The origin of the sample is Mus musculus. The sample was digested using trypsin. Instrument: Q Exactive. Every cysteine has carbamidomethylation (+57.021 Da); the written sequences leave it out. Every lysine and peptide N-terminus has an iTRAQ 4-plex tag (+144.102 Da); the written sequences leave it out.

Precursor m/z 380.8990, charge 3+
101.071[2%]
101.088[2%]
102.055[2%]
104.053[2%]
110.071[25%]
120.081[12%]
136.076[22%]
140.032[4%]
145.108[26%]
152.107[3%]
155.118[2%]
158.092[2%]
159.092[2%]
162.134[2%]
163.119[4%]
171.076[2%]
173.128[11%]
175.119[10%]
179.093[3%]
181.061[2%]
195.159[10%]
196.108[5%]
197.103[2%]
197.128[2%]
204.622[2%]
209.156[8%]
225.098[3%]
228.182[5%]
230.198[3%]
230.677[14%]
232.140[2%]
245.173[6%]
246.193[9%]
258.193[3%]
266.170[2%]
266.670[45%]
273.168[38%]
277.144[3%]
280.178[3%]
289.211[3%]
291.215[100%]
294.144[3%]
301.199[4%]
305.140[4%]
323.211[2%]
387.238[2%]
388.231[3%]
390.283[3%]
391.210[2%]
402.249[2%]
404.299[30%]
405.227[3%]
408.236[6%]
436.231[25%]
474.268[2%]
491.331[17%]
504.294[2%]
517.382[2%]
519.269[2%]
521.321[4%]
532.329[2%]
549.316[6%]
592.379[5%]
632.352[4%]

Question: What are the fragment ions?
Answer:
mz,ion
291.22,y1
404.30,y2
491.33,y3
592.38,y4
273.17,b1
436.23,b2
549.32,b3
632.35,b4-H2O
245.17,a1
408.24,a2
521.32,a3
101.07,immonium Q
136.08,immonium Y
145.11,whole tag

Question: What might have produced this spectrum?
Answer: QYLTSLK
ID confidence: near certain, 98%
Also possible: none found

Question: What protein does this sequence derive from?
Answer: Fibrous sheath-interacting protein 2 (Fsip2, A2ARZ3), residues 142 to 148.

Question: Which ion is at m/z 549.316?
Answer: The m/z 549.316 peak is b3, meaning the first 3 residues (QYL), charge 1+.

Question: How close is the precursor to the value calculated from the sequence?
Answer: The m/z should be 380.9004 in theory, so the error is -3.7 ppm.